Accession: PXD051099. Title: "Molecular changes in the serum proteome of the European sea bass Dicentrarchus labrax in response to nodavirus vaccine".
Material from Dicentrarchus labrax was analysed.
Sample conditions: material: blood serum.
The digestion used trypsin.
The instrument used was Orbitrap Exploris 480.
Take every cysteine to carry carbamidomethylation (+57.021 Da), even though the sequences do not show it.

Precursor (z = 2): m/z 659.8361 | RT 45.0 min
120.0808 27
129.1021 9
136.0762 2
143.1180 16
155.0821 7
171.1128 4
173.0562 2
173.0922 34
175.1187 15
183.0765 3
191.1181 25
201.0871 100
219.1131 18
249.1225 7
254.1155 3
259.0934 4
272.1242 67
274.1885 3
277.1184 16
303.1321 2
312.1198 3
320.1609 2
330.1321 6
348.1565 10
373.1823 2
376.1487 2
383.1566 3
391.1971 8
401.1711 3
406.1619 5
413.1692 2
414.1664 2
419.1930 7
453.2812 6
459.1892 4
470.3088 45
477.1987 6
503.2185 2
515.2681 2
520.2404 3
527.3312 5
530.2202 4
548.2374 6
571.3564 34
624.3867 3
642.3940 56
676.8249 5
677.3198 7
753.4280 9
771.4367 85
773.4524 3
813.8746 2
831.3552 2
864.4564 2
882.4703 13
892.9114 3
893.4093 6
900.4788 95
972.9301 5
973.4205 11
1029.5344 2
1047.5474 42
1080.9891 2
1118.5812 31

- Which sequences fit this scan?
  1) AEAFEEATPVVR - 0.99

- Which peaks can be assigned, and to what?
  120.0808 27 immonium F
129.1021 9 none
136.0762 2 none
143.1180 16 none
155.0821 7 none
171.1128 4 none
173.0562 2 none
173.0922 34 a2
175.1187 15 y1
183.0765 3 b2-H2O
191.1181 25 internal AF-CO
201.0871 100 b2
219.1131 18 internal AF
249.1225 7 internal FE-CO
254.1155 3 b3-H2O
259.0934 4 internal EE
272.1242 67 b3
274.1885 3 y2
277.1184 16 internal FE
303.1321 2 none
312.1198 3 internal EEA-H2O
320.1609 2 none
330.1321 6 internal EEA
348.1565 10 internal EAF
373.1823 2 none
376.1487 2 none
383.1566 3 none
391.1971 8 a4
401.1711 3 none
406.1619 5 internal FEE
413.1692 2 none
414.1664 2 none
419.1930 7 b4
453.2812 6 y4-NH3
459.1892 4 none
470.3088 45 y4
477.1987 6 internal EAFE
503.2185 2 none
515.2681 2 y9-H2O^2
520.2404 3 a5
527.3312 5 none
530.2202 4 b5-H2O
548.2374 6 b5
571.3564 34 y5
624.3867 3 y6-H2O
642.3940 56 y6
676.8249 5 none
677.3198 7 none
753.4280 9 y7-H2O
771.4367 85 y7
773.4524 3 none
813.8746 2 none
831.3552 2 b8-H2O
864.4564 2 none
882.4703 13 y8-H2O
892.9114 3 none
893.4093 6 none
900.4788 95 y8
972.9301 5 none
973.4205 11 none
1029.5344 2 y9-H2O
1047.5474 42 y9
1080.9891 2 none
1118.5812 31 y10

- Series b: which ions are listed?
  b2, b3, b4 and b5.